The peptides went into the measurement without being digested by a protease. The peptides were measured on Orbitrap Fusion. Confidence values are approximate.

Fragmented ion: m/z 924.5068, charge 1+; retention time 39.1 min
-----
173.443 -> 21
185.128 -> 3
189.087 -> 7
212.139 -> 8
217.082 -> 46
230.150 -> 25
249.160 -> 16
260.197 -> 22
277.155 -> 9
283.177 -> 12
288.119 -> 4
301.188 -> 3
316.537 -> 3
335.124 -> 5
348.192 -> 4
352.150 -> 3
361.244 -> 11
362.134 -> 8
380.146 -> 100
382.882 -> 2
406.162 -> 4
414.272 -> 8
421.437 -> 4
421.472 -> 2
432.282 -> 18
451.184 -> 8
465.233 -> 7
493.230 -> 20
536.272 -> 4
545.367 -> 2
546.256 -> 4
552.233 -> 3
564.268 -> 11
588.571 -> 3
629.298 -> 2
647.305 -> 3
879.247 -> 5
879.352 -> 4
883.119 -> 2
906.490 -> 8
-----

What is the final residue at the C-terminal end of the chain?
Leucine or isoleucine, symbol L/I.

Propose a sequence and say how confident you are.
SEYIATKI (99%)

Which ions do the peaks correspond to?
185.128  internal-IA
189.087  a2
212.139  internal-TK-H2O
217.082  b2
230.150  internal-TK
249.160  internal-YI-CO
260.197  y2
277.155  internal-YI
283.177  internal-ATK-H2O
301.188  internal-ATK
348.192  internal-YIA
352.150  a3
361.244  y3
380.146  b3
414.272  y4-H2O
432.282  y4
465.233  a4
493.230  b4
536.272  a5
545.367  y5
546.256  b5-H2O
564.268  b5
647.305  b6-H2O
906.490  parent-H2O

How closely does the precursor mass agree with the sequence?
The calculated m/z equals 924.5037; accordingly, the error equals +3.4 ppm.

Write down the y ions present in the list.
y2, y3, y4 and y5.